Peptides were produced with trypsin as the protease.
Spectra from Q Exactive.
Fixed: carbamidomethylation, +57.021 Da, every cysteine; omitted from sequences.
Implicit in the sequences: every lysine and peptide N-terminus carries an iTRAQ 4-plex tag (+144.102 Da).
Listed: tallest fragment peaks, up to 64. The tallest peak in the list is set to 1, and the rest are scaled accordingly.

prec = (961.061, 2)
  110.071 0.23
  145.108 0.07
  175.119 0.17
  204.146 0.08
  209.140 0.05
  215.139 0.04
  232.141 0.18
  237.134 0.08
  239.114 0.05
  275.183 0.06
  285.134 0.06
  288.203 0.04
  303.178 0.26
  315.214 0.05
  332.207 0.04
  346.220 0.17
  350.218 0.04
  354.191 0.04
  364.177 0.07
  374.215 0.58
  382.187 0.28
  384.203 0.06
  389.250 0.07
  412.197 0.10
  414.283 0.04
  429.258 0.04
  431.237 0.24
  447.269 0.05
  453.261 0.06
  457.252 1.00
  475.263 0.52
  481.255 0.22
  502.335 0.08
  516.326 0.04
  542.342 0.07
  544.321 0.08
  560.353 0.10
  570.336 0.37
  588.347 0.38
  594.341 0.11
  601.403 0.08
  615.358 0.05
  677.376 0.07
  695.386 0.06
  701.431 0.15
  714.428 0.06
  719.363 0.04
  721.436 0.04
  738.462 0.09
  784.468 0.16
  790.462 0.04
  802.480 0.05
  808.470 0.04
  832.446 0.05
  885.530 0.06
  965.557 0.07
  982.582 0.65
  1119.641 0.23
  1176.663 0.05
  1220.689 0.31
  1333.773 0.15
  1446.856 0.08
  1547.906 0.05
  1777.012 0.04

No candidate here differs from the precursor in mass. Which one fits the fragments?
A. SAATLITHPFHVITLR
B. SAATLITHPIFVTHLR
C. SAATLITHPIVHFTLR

Final answer: A, SAATLITHPFHVITLR. b and y ions with a match: 20 for A, 16 for B and 17 for C.

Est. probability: 99%
What each peak is: 175.119 -> y1; 288.203 -> y2; 389.250 -> y3; 502.335 -> y4; 601.403 -> y5; 738.462 -> y6; 885.530 -> y7; 982.582 -> y8; 1119.641 -> y9; 1220.689 -> y10; 1333.773 -> y11; 1446.856 -> y12; 1547.906 -> y13; 232.141 -> b1; 303.178 -> b2; 374.215 -> b3; 475.263 -> b4; 588.347 -> b5; 701.431 -> b6; 802.480 -> b7; 721.436 -> y6-NH3; 965.557 -> y8-NH3; 457.252 -> b4-H2O; 570.336 -> b5-H2O; 784.468 -> b7-H2O; 204.146 -> a1; 275.183 -> a2; 346.220 -> a3; 447.269 -> a4; 560.353 -> a5; 209.140 -> internal HV-CO; 215.139 -> internal TL; 237.134 -> internal HV; 239.114 -> internal TH; 285.134 -> internal FH; 350.218 -> internal HVI; 382.187 -> internal HPF; 384.203 -> internal FHV; 481.255 -> internal PFHV; 594.341 -> internal PFHVI; 695.386 -> internal PFHVIT; 110.071 -> immonium H; 145.108 -> whole tag